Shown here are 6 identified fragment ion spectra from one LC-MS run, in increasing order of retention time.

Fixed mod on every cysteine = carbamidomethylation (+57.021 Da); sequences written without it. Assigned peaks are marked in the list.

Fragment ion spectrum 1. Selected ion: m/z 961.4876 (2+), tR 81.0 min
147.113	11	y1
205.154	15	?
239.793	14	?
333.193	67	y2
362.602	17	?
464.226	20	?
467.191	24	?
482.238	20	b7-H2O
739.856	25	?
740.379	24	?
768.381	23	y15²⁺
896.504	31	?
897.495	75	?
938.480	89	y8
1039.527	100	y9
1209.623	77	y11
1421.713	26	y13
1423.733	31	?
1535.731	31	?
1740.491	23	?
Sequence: GVAGTGGPDGITGPHSNIWK picked at isotope +1 (confidence 90%)

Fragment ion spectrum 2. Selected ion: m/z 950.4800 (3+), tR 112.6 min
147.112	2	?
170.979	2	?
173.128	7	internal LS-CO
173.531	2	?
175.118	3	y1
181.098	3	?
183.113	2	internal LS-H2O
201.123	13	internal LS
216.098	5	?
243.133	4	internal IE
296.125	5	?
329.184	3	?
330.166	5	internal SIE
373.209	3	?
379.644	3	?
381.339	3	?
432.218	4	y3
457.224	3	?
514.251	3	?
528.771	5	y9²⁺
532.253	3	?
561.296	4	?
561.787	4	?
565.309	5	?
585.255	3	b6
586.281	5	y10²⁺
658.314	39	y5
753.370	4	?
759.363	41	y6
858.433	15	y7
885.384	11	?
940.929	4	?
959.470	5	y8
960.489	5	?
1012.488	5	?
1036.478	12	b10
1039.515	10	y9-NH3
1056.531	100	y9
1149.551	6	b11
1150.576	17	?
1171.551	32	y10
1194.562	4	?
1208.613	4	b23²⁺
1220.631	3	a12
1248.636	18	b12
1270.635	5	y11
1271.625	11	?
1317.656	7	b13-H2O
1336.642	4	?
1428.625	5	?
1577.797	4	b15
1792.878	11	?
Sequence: GDNANLSVHQIVSIEVDPTVTPEQER picked at isotope +2 (confidence 99%)

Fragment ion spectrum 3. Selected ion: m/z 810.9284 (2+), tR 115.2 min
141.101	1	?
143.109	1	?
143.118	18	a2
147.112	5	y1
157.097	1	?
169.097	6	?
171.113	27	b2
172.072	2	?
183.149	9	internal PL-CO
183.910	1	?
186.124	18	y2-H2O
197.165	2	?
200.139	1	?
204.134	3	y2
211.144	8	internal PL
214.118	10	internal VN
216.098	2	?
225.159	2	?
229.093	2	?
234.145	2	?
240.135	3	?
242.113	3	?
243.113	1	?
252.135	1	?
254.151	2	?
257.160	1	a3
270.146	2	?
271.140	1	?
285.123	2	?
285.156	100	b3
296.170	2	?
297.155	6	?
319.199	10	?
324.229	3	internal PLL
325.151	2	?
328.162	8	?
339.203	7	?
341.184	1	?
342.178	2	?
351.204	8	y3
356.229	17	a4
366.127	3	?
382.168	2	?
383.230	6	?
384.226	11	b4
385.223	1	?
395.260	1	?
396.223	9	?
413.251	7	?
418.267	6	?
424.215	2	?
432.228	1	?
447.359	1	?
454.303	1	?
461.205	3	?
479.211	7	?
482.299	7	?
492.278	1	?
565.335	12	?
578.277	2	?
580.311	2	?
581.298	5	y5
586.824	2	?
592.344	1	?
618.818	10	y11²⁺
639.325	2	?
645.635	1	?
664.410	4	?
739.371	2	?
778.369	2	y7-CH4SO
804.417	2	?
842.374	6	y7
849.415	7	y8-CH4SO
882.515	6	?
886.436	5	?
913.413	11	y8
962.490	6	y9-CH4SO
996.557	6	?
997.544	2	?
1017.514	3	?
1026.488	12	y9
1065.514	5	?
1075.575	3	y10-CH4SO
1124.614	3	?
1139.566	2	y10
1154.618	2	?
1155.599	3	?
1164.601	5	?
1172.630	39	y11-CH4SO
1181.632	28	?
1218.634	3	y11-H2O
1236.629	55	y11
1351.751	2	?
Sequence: AVNVPLLANM[Oxidation]TEFGK picked at isotope +1 (confidence 99%)

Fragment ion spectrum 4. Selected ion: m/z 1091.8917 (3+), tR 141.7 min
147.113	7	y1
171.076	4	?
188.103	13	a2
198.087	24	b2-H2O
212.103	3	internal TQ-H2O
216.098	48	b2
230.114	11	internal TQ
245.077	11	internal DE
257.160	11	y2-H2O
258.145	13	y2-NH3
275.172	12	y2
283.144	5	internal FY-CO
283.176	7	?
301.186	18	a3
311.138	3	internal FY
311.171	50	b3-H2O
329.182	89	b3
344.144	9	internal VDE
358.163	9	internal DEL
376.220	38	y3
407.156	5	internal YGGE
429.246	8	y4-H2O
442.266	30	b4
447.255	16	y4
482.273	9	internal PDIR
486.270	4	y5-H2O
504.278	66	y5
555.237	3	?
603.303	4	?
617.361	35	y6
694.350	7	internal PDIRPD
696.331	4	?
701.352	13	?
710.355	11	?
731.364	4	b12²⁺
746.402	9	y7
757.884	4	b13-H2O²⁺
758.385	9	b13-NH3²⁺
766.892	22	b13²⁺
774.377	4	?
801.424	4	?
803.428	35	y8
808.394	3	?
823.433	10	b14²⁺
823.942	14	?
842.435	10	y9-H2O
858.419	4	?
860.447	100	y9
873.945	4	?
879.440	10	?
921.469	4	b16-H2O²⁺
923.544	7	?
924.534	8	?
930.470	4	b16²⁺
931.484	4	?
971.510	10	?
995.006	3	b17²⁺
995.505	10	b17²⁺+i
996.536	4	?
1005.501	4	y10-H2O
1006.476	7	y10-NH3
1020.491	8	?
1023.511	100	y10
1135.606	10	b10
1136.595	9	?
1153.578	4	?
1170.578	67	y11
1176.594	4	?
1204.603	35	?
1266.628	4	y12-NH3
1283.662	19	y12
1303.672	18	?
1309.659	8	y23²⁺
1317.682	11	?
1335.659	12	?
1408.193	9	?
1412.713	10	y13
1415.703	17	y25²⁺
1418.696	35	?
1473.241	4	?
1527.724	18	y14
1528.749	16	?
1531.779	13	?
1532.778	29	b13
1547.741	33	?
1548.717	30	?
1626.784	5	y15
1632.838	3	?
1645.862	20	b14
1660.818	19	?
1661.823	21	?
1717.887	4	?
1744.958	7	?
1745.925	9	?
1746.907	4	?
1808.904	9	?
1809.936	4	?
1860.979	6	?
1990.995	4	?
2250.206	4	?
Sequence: NTILPDIRPDYYALVDELFYGGEIGATQK picked at isotope +2 (confidence 99%)

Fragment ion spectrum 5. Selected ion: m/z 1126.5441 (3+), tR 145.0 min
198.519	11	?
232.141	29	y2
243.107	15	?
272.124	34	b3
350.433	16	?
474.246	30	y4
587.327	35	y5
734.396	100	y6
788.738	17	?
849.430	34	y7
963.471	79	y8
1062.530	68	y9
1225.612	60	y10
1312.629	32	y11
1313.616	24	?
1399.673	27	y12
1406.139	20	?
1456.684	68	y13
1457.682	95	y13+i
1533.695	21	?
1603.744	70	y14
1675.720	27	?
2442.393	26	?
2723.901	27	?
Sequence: AEAMGVALSDINQTISTAFGSSYVNDFLNQGR picked at isotope +1 (confidence 90%)

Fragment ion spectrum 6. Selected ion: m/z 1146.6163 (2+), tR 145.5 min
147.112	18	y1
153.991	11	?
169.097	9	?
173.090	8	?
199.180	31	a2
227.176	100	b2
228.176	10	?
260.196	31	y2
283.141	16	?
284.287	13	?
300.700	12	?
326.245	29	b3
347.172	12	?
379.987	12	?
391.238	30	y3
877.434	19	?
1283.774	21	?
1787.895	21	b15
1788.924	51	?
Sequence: ILVVDDEESIREFLEIMLK picked at isotope +1 (confidence 90%)

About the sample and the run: The study tests whether the histone-fold protein Bd0055 is an abundant chromatin component in the predatory bacterium Bdellovibrio bacteriovorus. Label-free proteomics was done on whole cell extracts of attack-phase cells and on sucrose-gradient fractions (soluble top fraction versus nucleoid fraction) to measure protein abundance and nucleoid enrichment. This deposit holds whole cell extract runs and top-fraction runs, each in duplicate. Recorded for this sample: organism: Bdellovibrio bacteriovorus; material: cells; extract: whole cell extract; method: Q Exactive, HCD, 120 min gradient. Cleaved with trypsin. Note that fragmentation was by HCD.